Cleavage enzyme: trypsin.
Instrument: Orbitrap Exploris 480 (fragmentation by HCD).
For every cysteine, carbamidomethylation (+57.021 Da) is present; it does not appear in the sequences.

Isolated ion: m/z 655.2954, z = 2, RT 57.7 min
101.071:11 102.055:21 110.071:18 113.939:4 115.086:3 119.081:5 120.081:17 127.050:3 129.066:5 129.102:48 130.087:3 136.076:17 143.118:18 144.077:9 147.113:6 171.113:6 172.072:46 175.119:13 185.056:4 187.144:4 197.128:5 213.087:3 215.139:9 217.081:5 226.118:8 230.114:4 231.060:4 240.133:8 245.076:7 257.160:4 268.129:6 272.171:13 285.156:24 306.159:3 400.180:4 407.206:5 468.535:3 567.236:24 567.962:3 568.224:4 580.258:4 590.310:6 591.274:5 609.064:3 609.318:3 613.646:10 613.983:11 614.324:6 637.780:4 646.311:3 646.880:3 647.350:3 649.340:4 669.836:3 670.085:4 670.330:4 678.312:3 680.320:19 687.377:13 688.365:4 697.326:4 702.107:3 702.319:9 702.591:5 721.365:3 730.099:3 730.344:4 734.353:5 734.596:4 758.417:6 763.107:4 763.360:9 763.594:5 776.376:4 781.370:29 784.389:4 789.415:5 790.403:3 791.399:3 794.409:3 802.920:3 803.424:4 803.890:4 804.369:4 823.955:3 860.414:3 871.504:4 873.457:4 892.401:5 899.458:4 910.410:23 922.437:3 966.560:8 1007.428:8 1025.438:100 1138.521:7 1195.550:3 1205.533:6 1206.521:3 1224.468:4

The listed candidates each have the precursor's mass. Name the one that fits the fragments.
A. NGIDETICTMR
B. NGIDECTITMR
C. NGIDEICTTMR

Choice A (NGIDETICTMR).

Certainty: high
Fragment matches:
175.119: y1
306.159: y2
407.206: y3
567.236: y4
680.320: y5
781.370: y6
910.410: y7
1025.438: y8
1138.521: y9
1195.550: y10
172.072: b2
285.156: b3
400.180: b4
763.360: y6-H2O
892.401: y7-H2O
1007.428: y8-H2O
268.129: b3-NH3
144.077: a2
257.160: a3
143.118: int GI-CO
171.113: int GI
187.144: int TI-CO
197.128: int TI-H2O
215.139: int TI
217.081: int DE-CO
245.076: int DE
102.055: immonium E